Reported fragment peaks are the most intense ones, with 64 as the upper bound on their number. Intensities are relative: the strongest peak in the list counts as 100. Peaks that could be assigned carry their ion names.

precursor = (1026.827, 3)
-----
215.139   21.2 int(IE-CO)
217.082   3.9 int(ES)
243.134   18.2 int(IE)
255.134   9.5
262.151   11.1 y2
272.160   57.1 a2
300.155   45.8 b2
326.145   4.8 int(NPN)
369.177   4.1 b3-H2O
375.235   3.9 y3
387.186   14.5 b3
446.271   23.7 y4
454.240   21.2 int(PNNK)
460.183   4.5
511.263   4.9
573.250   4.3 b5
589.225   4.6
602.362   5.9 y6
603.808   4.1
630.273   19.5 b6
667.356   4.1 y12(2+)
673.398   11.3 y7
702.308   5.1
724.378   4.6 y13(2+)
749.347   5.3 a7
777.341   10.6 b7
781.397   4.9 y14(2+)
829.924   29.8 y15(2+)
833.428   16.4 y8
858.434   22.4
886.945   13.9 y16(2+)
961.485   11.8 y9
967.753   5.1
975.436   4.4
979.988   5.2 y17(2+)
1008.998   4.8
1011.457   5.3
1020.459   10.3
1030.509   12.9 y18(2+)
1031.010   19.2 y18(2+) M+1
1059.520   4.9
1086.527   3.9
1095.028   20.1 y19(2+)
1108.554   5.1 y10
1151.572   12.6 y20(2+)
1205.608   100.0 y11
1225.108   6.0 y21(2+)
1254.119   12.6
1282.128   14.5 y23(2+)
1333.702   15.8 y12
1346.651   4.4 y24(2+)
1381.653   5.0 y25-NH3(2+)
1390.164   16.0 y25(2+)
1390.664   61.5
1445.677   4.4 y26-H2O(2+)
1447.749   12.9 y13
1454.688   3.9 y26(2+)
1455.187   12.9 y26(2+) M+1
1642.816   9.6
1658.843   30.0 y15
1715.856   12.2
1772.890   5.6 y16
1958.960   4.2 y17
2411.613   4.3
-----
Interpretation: [Carbamidomethyl]-IESEGGFIETWNPNNKPFQC[Carbamidomethyl]AGVALSR
Certainty: 0.80
Alternatives: IE[Carbamidomethyl]SEGGFIETWNPNNKPFQC[Carbamidomethyl]AGVALSR - 0.05
The doubt is over which residue is modified.

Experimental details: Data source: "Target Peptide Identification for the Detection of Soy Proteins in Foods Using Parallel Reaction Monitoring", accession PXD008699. This sample is of Glycine max origin. Sample conditions: material: seed (soy ingredient); extract: Tris-HCl urea DTT PVPP buffer, tryptic digest. The peptides result from digestion with trypsin. Recorded with HCD fragmentation (instrument: Q Exactive).